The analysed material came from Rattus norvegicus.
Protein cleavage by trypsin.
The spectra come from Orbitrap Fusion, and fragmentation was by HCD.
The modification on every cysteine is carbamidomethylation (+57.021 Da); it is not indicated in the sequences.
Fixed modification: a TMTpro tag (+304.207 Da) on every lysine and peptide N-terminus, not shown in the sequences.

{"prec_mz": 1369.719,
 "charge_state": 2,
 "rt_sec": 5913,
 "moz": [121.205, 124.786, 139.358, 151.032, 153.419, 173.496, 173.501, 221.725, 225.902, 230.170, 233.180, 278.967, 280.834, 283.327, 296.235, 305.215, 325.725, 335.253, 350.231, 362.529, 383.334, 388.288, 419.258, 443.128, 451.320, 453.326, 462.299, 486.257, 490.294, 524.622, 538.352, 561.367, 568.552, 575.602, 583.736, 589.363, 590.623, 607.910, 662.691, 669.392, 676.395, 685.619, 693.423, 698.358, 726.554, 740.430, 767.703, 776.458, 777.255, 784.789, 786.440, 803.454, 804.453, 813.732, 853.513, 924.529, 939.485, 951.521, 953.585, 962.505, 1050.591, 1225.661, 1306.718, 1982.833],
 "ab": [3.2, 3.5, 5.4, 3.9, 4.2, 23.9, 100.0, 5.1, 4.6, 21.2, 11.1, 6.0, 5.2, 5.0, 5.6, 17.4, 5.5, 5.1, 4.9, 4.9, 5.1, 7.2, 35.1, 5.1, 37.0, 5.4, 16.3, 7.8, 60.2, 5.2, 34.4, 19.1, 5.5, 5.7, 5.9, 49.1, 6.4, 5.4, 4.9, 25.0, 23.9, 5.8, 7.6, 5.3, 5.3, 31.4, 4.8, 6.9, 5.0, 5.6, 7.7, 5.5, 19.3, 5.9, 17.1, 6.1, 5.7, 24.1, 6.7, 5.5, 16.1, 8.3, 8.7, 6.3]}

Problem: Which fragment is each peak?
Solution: 490.294 is b2; 589.363 is b3; 451.320 is y1; 419.258 is b1; 538.352 is y2; 740.430 is y4; 669.392 is y3; 951.521 is b6; 676.395 is b4; 804.453 is b5; 561.367 is a3; 305.215 is tag ion; 853.513 is y5; 462.299 is a2; 1050.591 is b7; 786.440 is b5-H2O; 776.458 is a5

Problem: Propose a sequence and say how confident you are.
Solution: NAVSQFVSSMSASADVLAMSK [0.99]

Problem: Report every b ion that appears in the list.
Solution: b1, b2, b3, b4, b5, b6 and b7.

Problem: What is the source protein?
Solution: Cytochrome b-c1 complex subunit Rieske, mitochondrial (Uqcrfs1, P20788), residues 131 to 151.